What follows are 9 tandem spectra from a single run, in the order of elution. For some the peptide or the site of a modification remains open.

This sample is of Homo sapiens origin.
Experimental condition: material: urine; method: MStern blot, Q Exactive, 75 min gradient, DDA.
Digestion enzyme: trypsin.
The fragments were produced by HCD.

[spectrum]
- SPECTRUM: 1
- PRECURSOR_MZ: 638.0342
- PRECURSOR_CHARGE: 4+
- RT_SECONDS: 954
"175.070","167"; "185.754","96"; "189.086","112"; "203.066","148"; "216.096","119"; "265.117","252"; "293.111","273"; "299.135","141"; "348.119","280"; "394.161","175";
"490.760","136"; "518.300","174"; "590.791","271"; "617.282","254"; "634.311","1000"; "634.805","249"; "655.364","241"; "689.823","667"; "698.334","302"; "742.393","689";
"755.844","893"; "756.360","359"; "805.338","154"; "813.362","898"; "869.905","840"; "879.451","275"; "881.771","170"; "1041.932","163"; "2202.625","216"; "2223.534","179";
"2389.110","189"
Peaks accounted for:
518.30	y4
655.36	y5 +H
742.39	y6 +S
879.45	y7 +H
490.76	y8^2 +T
590.79	y10^2 +AE
634.31	y11^2 +S
698.33	y12^2 +Q
755.84	y13^2 +D
813.36	y14^2 +D
869.91	y15^2 +L
203.07	b2 +DS
689.82	y12-NH3^2
348.12	b3-H2O
175.07	a2
189.09	internal TS
216.10	internal SQ
265.12	internal YE-CO
293.11	internal YE
394.16	internal YET
Peptide call: DSYETSQLDDQSAETHSHKQSR
Probability correct: 0.99
Matched intensity: 78% | Organism: Homo sapiens | Measured neutral mass: 2548.108 Da

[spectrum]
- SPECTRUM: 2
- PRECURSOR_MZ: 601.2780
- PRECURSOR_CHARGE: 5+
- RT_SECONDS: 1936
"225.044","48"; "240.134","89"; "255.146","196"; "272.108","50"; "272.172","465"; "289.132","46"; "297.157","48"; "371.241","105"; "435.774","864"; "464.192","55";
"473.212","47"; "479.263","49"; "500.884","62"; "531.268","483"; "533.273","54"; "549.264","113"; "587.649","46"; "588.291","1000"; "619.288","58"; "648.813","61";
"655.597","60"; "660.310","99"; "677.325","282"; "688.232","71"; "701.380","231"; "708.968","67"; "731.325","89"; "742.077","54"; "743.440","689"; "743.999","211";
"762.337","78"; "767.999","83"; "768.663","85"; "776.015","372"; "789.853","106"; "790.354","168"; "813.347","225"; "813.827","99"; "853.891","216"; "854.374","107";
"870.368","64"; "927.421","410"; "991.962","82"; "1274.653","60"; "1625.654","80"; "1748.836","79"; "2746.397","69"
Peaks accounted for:
272.17	y2 +PR
371.24	y3 +V
531.27	y4 +C(+57.02)
588.29	y5 +G
701.38	y6 +I
789.85	y13^2
853.89	y14^2 +Q
927.42	y15^2 +F
776.02	y19^3
549.26	b5
677.33	b6 +Q
648.81	b11^2
768.00	b19^3
255.15	y2-NH3
660.31	b6-NH3
289.13	internal C(+57.02)K
533.27	internal EKFQ
790.35	y13^2+i
Peptide call: SGEKFQPSC(+57.02)KFQC(+57.02)TC(+57.02)RDGQIGC(+57.02)VPR
Probability correct: 0.90
Matched intensity: 55% | Organism: Homo sapiens | Measured neutral mass: 3001.354 Da

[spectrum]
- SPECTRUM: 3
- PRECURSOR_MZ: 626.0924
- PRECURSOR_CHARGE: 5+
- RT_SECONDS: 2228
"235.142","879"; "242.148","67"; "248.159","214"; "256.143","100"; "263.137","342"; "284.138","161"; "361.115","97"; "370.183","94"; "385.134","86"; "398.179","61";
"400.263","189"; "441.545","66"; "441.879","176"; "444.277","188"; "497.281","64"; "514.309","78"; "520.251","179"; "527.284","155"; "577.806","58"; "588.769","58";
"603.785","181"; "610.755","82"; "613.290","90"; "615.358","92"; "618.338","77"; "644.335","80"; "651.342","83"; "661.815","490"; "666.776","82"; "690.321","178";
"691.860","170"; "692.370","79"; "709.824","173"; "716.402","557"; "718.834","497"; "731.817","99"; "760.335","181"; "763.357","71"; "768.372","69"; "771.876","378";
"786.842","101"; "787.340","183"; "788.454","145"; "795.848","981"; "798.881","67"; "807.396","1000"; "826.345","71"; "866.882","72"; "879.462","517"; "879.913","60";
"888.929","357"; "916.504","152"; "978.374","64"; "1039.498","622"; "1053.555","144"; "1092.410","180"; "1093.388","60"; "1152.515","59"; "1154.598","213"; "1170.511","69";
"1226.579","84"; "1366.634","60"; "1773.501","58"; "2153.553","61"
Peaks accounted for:
400.26	y3 +PRK
514.31	y4 +N
615.36	y5 +T
716.40	y6 +T
879.46	y7 +Y
1039.50	y8 +C(+57.02)
520.25	y8^2
613.29	y9^2 +W
661.82	y10^2 +P
441.55	y10^3
690.32	y11^2 +G
718.83	y12^2 +G
768.37	y13^2 +V
242.15	b3 +AGL
603.79	b10^2
709.82	b12^2 +PD
795.85	b14^2 +GD
497.28	y4-NH3
786.84	b14-H2O^2
787.34	b14-NH3^2
256.14	internal PW-CO
284.14	internal PW
385.13	internal PDGD
398.18	internal GGPW
441.88	y10^3+i
Peptide call: AGLEKNYC(+57.02)RNPDGDVGGPWC(+57.02)YTTNPRK as its M+1 isotope
Probability correct: 0.90
Matched intensity: 48% | Organism: Homo sapiens | Measured neutral mass: 3125.426 Da (M+1 peak)

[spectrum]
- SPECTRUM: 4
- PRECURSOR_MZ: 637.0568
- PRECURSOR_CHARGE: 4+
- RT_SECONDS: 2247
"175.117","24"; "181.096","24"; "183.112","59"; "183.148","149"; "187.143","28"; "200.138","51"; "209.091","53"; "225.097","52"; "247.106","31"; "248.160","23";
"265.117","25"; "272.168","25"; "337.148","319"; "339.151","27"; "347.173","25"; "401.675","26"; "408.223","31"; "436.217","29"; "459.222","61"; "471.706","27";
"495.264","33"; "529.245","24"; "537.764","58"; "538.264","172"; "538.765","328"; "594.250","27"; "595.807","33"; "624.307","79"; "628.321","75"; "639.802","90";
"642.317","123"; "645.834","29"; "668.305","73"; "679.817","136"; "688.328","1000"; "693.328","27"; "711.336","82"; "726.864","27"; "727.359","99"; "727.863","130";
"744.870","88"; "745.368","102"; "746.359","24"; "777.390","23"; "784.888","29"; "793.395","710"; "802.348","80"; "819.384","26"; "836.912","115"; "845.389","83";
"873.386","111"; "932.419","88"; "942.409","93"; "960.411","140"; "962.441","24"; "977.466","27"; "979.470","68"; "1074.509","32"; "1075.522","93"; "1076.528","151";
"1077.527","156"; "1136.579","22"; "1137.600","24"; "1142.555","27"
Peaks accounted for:
175.12	y1 +R
594.25	y4 +VC(+57.02)C(+57.02)
639.80	y10^2
688.33	y11^2 +P
459.22	y11^3
744.87	y12^2 +L
793.40	y13^2 +P
836.91	y14^2 +S
642.32	b6
802.35	b7 +C(+57.02)
401.68	b7^2
873.39	b8 +A
960.41	b9 +S
679.82	y11-NH3^2
784.89	y13-NH3^2
495.26	b5-H2O
624.31	b6-H2O
942.41	b9-H2O
471.71	b9-H2O^2
845.39	a8
932.42	a9
745.37	y12^2+i
Peptide call: ELRGGEC(+57.02)ASPLPGLRTQEVC(+57.02)C(+57.02)R
Probability correct: 0.90
Matched intensity: 54% | Organism: Homo sapiens | Measured neutral mass: 2544.198 Da

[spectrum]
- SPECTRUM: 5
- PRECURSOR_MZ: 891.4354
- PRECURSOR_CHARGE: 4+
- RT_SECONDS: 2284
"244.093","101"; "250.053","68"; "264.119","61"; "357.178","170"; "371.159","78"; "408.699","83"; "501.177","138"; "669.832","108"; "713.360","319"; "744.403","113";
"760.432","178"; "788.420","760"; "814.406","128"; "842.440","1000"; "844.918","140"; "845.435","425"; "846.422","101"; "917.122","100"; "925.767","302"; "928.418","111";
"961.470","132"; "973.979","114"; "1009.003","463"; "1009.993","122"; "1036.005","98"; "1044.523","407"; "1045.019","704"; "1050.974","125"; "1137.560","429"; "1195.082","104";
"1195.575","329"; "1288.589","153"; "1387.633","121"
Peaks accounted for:
713.36	y6
357.18	y6^2
814.41	y7 +T
961.47	y8 +F
844.92	y14^2
1009.00	y17^2 +AQE
1044.52	y18^2 +A
1137.56	y19^2 +W
1195.08	y20^2 +D
1387.63	y23^2 +PC(+57.02)Q
788.42	b8
1288.59	b12
1036.01	y18-NH3^2
928.42	b17-H2O^2
760.43	a8
244.09	internal QD
501.18	internal PC(+57.02)QD
1045.02	y18^2+i
1195.58	y20^2+i
Peptide call: RATTVTGTPC(+57.02)QDWAAQEPHRHSIFTPETNPR as its M+1 isotope
Probability correct: 0.90
Matched intensity: 64% | Organism: Homo sapiens | Measured neutral mass: 3561.712 Da (M+1 peak)

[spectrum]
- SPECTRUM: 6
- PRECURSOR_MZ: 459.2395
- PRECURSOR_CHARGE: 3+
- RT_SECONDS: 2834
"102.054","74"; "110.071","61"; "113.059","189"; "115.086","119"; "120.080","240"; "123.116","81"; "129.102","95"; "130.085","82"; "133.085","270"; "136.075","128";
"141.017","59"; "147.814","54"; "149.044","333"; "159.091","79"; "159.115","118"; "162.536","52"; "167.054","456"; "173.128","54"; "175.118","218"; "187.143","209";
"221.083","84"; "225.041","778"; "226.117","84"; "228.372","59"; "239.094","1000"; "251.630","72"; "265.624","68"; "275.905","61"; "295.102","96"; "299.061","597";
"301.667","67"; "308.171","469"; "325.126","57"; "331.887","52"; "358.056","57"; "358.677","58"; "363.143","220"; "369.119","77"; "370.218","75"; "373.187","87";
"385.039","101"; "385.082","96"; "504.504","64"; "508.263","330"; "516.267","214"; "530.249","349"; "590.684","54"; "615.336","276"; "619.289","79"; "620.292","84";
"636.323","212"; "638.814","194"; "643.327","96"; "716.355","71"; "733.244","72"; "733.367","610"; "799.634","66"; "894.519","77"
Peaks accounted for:
175.12	y1 +R
508.26	y3 +FW
636.32	y4 +Q
733.37	y5 +P
638.81	y9^2
370.22	b3 +VNR
530.25	b4 +C(+57.02)
265.62	b4^2
643.33	b5 +I
619.29	y4-NH3
716.36	y5-NH3
358.68	y5-NH3^2
615.34	a5
373.19	internal PQF
120.08	Imm-F
159.09	Imm-W
Peptide call: VNRC(+57.02)IPQFWR
Probability correct: 0.99
Matched intensity: 30% | Organism: Homo sapiens | Measured neutral mass: 1374.697 Da

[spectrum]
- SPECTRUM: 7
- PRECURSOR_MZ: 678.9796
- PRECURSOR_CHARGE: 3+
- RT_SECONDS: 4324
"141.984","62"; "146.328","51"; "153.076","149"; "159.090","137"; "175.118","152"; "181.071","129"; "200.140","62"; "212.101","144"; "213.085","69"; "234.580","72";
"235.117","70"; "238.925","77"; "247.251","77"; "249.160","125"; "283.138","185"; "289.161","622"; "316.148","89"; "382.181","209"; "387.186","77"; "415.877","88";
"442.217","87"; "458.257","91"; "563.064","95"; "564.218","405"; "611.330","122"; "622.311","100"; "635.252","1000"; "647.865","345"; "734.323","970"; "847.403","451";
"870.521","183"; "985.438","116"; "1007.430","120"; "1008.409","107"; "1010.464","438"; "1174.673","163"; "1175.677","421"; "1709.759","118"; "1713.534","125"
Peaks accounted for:
175.12	y1 +R
289.16	y2 +N
564.22	y4 +C(+57.02)D
635.25	y5 +A
734.32	y6 +V
847.40	y7 +I
1010.46	y8 +Y
1007.43	b9-NH3
283.14	internal PAN
Peptide call: YAQTPANMFYIVAC(+57.02)DNR as its M+1 isotope
Probability correct: 0.90
Matched intensity: 54% | Organism: Homo sapiens | Measured neutral mass: 2033.917 Da (M+1 peak)

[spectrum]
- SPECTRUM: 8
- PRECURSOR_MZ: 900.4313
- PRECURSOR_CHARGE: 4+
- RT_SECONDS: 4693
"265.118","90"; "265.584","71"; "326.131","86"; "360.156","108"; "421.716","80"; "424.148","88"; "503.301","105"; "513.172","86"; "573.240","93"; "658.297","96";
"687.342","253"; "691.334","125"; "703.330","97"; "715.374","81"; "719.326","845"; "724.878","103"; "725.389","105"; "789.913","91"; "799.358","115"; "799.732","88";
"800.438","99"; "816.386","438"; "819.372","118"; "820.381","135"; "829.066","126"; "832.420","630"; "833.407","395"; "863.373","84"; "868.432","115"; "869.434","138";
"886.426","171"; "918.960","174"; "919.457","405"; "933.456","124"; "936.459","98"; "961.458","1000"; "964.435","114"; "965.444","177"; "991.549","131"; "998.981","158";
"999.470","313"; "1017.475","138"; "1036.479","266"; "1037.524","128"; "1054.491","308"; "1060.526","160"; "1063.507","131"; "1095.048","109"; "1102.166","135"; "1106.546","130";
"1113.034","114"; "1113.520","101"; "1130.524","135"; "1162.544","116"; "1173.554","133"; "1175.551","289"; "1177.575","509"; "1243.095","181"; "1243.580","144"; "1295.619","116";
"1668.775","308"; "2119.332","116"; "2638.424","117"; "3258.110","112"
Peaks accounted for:
503.30	y4
991.55	y8
1106.55	y9 +D
1177.58	y10 +A
724.88	y13^2 +ASL
868.43	y16^2 +GTE
918.96	y17^2 +T
998.98	y18^2 +C(+57.02)
886.43	b10
1017.48	b11 +M
1054.49	y19-NH3^2
658.30	b8-H2O
999.47	b11-H2O
1113.52	b12-NH3
919.46	y17^2+i
Peptide call: AAFGQGSGPIMLDEVQC(+57.02)TGTEASLADC(+57.02)KSLGWLK as its M+1 isotope
Probability correct: 0.65
Competing matches: AAFGQGSGPIMLDEVQ(+0.98)C(+57.02)TGTEASLADC(+57.02)KSLGWLK (prob. 0.25)
The extra dalton could be deamidation or an isotope peak.
Organism: Homo sapiens | Measured neutral mass: 3597.696 Da (M+1 peak)

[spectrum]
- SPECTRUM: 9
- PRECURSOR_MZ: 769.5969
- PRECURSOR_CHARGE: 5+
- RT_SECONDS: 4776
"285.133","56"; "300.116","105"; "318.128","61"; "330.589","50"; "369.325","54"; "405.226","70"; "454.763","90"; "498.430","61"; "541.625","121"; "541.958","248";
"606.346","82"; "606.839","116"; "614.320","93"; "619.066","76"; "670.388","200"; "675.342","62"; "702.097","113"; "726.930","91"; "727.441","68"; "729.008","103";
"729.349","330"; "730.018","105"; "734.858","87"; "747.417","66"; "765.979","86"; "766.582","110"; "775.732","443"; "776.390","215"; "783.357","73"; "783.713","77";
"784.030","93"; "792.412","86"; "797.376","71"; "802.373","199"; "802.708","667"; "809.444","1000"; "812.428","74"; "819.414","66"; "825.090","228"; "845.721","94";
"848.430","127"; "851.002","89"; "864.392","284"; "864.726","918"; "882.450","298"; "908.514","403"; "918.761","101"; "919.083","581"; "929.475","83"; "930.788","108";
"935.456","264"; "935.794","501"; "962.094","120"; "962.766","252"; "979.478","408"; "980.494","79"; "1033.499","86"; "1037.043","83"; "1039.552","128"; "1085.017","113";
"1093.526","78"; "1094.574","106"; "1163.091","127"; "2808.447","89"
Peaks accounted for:
606.35	y9^2
670.39	y10^2 +K
726.93	y11^2 +L
1037.04	y16^2
1094.57	y17^2 +D
1163.09	y18^2 +H
775.73	y18^3
848.43	y20^3 +AF
935.46	y22^3 +C(+57.02)T
809.44	b7
405.23	b7^2
908.51	b8 +V
454.76	b8^2
1039.55	b9 +M
792.41	b7-NH3
765.98	p-NH3^5
935.79	y22^3+i
Peptide call: LVRPEVDVMC(+57.02)TAFHDNEETFLKKYLYEIARR as its M+1 isotope
Probability correct: 0.90
Matched intensity: 34% | Organism: Homo sapiens | Measured neutral mass: 3842.948 Da (M+1 peak)